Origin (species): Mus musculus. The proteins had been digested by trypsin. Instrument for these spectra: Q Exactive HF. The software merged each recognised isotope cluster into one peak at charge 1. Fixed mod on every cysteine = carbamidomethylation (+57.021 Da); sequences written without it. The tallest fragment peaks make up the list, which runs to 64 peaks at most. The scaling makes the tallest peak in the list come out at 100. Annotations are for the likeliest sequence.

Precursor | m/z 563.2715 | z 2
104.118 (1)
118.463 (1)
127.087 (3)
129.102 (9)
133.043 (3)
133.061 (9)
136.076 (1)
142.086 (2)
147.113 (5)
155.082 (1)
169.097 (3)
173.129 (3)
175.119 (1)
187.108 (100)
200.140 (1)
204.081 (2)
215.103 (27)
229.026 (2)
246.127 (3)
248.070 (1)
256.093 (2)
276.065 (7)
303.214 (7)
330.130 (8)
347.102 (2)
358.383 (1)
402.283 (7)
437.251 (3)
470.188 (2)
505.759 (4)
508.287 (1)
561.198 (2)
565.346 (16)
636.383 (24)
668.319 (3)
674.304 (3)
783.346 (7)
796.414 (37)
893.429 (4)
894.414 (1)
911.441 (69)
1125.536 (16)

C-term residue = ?
Lysine (K)

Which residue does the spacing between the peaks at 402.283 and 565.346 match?
The two peaks differ by 163.063; this matches tyrosine (Y), residue mass 163.063.

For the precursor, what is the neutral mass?
1124.528 Da, from (m/z − 1.00728) × 2.

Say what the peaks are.
187.11	a2
911.44	y7
796.41	y6
215.10	b2
636.38	y5
565.35	y4
1125.54	parent
129.10	y1-H2O
330.13	b3
402.28	y3
276.07	DC internal
303.21	y2
147.11	y1
505.76	y8 2+
893.43	y7-H2O
133.04	imm(C(cam))
347.10	DCA internal
561.20	b5
894.41	y7-NH3
136.08	imm(Y)
248.07	DC-CO internal

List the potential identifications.
DVDCAYVRK (0.99)

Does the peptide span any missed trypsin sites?
The sequence shows 1: after R8.